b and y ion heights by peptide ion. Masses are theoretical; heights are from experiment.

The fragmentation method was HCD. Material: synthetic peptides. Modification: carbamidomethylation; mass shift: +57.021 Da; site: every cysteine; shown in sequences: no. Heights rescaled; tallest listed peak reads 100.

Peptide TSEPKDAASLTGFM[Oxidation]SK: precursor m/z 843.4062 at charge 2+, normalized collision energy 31
	147.113(17%) [y1]
	189.087(13%) [b2]
	234.145(26%) [y2]
	318.130(6%) [b3]
	381.180(23%) [y3]
	528.249(6%) [y4]
	585.270(21%) [y5]
	636.319(19%) [y12++]
	658.304(15%) [b6]
	684.845(100%) [y13++]
	686.318(28%) [y6]
	729.341(9%) [b7]
	749.366(9%) [y14++]
	792.882(4%) [y15++]
	799.402(13%) [y7]
	800.378(9%) [b8]
	886.434(32%) [y8]
	887.411(9%) [b9]
	957.471(23%) [y9]
	1000.495(6%) [b10]
	1028.508(21%) [y10]
	1101.542(4%) [b11]
	1143.535(34%) [y11]
	1158.564(9%) [b12]
	1271.630(9%) [y12]
	1305.632(9%) [b13]
	1368.683(19%) [y13]

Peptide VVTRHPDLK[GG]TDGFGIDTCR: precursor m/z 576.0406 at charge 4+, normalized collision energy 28
	175.119(3%) [y1]
	199.144(3%) [b2]
	276.116(3%) [y4++]
	332.658(5%) [y5++]
	335.150(5%) [y2]
	403.219(5%) [b7++]
	436.197(24%) [y3]
	456.293(5%) [b4]
	527.611(3%) [b13+++]
	546.618(7%) [b14+++]
	551.224(100%) [y4]
	580.830(3%) [b9++]
	593.352(22%) [b5]
	622.655(3%) [b16+++]
	656.338(3%) [b17+++]
	664.308(17%) [y5]
	688.868(9%) [b11++]
	701.673(7%) [y17+++]
	717.378(11%) [b12++]
	721.330(55%) [y6]
	790.913(14%) [b13++]
	805.432(8%) [b7]
	819.423(39%) [b14++]
	868.398(5%) [y7]
	875.965(3%) [b15++]
	918.516(5%) [b8]
	925.420(4%) [y8]

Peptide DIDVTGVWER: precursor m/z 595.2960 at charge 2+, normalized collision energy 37
	175.119(34%) [y1]
	229.118(56%) [b2]
	304.162(7%) [y2]
	344.145(60%) [b3]
	443.214(2%) [b4]
	490.241(16%) [y3]
	589.309(9%) [y4]
	601.283(2%) [b6]
	646.331(50%) [y5]
	747.378(100%) [y6]
	846.447(35%) [y7]
	961.474(88%) [y8]

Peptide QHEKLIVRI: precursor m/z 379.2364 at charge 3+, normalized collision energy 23
	132.102(3%) [y1]
	194.139(1%) [y3++]
	250.681(10%) [y4++]
	266.125(3%) [b2]
	288.203(6%) [y2]
	307.223(10%) [y5++]
	318.677(2%) [b5++]
	371.271(10%) [y6++]
	375.219(2%) [b6++]
	387.271(100%) [y3]
	395.167(4%) [b3]
	435.792(9%) [y7++]
	500.355(84%) [y4]
	502.804(5%) [b8++]
	504.322(16%) [y8++]
	523.262(3%) [b4]
	613.440(19%) [y5]
	636.346(2%) [b5]
	741.535(1%) [y6]
	870.577(1%) [y7]

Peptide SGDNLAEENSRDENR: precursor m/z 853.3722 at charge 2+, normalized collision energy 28
	175.119(8%) [y1]
	289.162(26%) [y2]
	374.131(4%) [b4]
	418.204(28%) [y3]
	445.707(4%) [y7++]
	487.215(5%) [b5]
	510.229(11%) [y8++]
	533.231(4%) [y4]
	558.252(1%) [b6]
	666.811(7%) [y11++]
	687.294(1%) [b7]
	723.832(100%) [y12++]
	781.346(9%) [y13++]
	809.856(1%) [y14++]
	816.337(3%) [b8]
	890.407(5%) [y7]
	1019.450(4%) [y8]
	1288.540(20%) [b12]
	1417.583(13%) [b13]
	1531.625(6%) [b14]

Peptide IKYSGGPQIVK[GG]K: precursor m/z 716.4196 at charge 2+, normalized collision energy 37
	147.113(42%) [y1]
	242.186(33%) [b2]
	389.251(100%) [y2]
	405.250(34%) [b3]
	488.319(53%) [y3]
	601.403(19%) [y4]
	659.878(9%) [y11++]
	826.515(21%) [y6]
	831.436(14%) [b8]
	883.536(16%) [y7]
	940.557(19%) [y8]
	1027.589(47%) [y9]
	1190.653(56%) [y10]

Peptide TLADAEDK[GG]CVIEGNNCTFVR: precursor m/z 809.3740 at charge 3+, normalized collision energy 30
	175.119(19%) [y1]
	215.139(66%) [b2]
	274.187(7%) [y2]
	286.176(11%) [b3]
	401.203(6%) [b4]
	421.256(11%) [y3]
	522.303(17%) [y4]
	605.288(8%) [y10++]
	682.334(19%) [y5]
	796.377(17%) [y6]
	855.906(9%) [y13++]
	910.420(22%) [y7]
	913.420(8%) [y14++]
	967.441(96%) [y8]
	1003.433(14%) [b17++]
	1013.459(14%) [y16++]
	1070.973(13%) [y17++]
	1096.484(100%) [y9]
	1106.491(22%) [y18++]
	1118.478(10%) [b9]
	1209.568(56%) [y10]
	1217.547(12%) [b10]
	1308.636(14%) [y11]
	1468.667(12%) [y12]

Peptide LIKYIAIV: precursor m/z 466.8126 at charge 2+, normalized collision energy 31
	118.086(74%) [y1]
	227.175(11%) [b2]
	231.170(26%) [y2]
	355.270(6%) [b3]
	518.334(20%) [b4]
	631.418(16%) [b5]
	702.455(100%) [b6]
	706.450(25%) [y6]
	815.539(15%) [b7]
	819.534(3%) [y7]